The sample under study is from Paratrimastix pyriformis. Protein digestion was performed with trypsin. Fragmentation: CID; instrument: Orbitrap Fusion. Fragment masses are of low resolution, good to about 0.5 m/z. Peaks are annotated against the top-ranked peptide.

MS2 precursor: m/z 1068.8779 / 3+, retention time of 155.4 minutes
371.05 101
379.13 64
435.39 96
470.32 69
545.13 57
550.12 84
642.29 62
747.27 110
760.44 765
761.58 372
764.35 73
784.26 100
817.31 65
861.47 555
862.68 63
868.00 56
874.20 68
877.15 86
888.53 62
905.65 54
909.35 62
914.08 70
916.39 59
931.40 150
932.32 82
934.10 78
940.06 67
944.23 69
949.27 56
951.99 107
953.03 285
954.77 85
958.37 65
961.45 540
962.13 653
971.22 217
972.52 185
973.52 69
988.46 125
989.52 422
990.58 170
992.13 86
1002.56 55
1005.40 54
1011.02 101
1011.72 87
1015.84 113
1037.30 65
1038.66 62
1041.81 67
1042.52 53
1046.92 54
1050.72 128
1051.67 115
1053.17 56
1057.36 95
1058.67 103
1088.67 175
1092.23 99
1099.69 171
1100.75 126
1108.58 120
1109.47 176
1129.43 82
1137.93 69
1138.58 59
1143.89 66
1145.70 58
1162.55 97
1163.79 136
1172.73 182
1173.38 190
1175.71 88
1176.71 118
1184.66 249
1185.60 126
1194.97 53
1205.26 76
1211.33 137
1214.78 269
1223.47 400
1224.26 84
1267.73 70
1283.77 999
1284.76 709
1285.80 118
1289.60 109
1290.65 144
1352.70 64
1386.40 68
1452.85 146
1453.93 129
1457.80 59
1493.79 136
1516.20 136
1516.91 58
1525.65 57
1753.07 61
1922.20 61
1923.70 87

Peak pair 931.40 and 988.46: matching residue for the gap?
The gap comes to 57.06. The residue that fits is glycine (G), residue mass 57.02.

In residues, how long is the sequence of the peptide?
Peptide length = 27 residues.

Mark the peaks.
y3 +FIR = 435.39 | y4 +D = 550.12 | y6 +PL = 760.44 | y7 +T = 861.47 | y8 +Q = 989.52 | y9 +V = 1088.67 | y9++ = 545.13 | y10 +S = 1175.71 | y11 +N = 1289.60 | y12 +Y = 1452.85 | y16 = 1922.20 | y16++ = 961.45 | y17++ +V = 1011.02 | y19++ +PV = 1109.47 | y20++ +G = 1137.93 | y21++ +F = 1211.33 | b6 = 784.26 | b7 +F = 931.40 | b8 +G = 988.46 | b10 +PV = 1184.66 | b11 +V = 1283.77 | b11++ = 642.29 | b13 +PI = 1493.79 | b13++ = 747.27 | b15 +C[Carbamidomethyl]V = 1753.07 | b15++ = 877.15 | b16++ +Y = 958.37 | b17++ +N = 1015.84 | b19++ +SV = 1108.58 | b20++ +Q = 1172.73 | b21++ +T = 1223.47 | b26++ = 1516.20 | y8-NH3 = 972.52 | b15-H2O++ = 868.00 | b19-H2O++ = 1099.69 | b20-H2O++ = 1163.79 | a12 = 1352.70 | y6 isotope = 761.58 | b7 isotope = 932.32 | y8-NH3 isotope = 973.52 | y8 isotope = 990.58 | b10 isotope = 1185.60 | b11 isotope = 1284.76 | y12 isotope = 1453.93

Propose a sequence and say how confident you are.
IFHEEQFGPVVPIC[Carbamidomethyl]VYNSVQTPLDFIR - 0.99

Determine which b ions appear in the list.
b6, b7, b8, b10, b11, b13, b15, b16, b17, b19, b20, b21 and b26.

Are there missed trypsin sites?
No site was missed.

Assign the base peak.
m/z 1283.77 represents b11, namely the first 11 residues (IFHEEQFGPVV), charge 1+.

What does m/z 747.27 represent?
m/z 747.27: b13++, the first 13 residues (IFHEEQFGPVVPI), charge 2+.